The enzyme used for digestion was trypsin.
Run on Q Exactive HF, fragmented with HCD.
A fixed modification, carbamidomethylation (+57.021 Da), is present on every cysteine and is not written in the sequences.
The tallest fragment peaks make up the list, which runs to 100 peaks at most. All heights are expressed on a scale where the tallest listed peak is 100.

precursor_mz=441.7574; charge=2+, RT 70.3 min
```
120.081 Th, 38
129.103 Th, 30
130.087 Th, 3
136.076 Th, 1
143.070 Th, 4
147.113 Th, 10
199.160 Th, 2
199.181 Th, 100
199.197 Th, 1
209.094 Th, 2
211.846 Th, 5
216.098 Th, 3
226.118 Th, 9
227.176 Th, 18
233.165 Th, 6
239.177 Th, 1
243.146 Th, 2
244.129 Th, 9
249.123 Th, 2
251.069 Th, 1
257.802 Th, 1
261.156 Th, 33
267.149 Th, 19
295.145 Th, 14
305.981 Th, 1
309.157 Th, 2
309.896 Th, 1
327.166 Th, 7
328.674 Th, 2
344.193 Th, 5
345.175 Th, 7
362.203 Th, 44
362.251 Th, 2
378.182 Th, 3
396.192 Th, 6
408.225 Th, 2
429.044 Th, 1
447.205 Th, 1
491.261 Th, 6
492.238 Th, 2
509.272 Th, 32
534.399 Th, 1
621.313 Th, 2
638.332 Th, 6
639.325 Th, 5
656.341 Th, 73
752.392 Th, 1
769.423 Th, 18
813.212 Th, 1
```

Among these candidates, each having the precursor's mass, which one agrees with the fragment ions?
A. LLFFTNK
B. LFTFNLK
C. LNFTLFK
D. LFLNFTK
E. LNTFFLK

The peptide is LLFFTNK (A). For the b and y ions, the match counts are 8 for A, 5 for B, 2 for C, 4 for D and 2 for E.

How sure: firm, 99%
Peak annotations:
  120.081 imm F
  129.103 y1-H2O
  130.087 y1-NH3
  147.113 y1
  199.181 a2
  216.098 int(TN)
  227.176 b2
  243.146 y2-H2O
  244.129 y2-NH3
  249.123 int(FT)
  261.156 y2
  267.149 int(FF-CO)
  295.145 int(FF)
  328.674 y5++
  344.193 y3-H2O
  345.175 y3-NH3
  362.203 y3
  378.182 int(FFT-H2O)
  396.192 int(FFT)
  408.225 int(LFF)
  491.261 y4-H2O
  509.272 y4
  638.332 y5-H2O
  656.341 y5
  752.392 y6-NH3
  769.423 y6